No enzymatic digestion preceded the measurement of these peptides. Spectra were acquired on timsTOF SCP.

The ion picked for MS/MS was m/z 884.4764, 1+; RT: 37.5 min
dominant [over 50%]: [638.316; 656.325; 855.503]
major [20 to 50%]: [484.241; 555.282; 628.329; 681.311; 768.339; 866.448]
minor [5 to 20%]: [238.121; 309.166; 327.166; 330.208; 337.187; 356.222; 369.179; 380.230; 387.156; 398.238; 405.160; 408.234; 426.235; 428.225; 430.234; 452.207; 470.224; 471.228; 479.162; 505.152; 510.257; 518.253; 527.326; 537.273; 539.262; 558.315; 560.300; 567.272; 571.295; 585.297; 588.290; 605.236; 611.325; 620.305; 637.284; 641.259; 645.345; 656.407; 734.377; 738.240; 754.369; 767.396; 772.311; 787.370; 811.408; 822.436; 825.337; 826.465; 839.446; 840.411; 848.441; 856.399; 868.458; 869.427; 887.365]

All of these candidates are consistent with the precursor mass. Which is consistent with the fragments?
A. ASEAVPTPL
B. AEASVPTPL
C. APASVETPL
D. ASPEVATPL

Option C. Tally of matched b and y ions: 3 for A, 3 for B, 6 for C and 4 for D.

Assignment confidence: 98%
Peak identities: 656.325 b7, 638.316 b7-H2O, 555.282 b6, 484.241 PASVE internal, 628.329 a7, 327.166 b4, 645.345 y6, 585.297 PASVET internal, 426.235 b5, 537.273 b6-H2O, 558.315 y5, 398.238 a5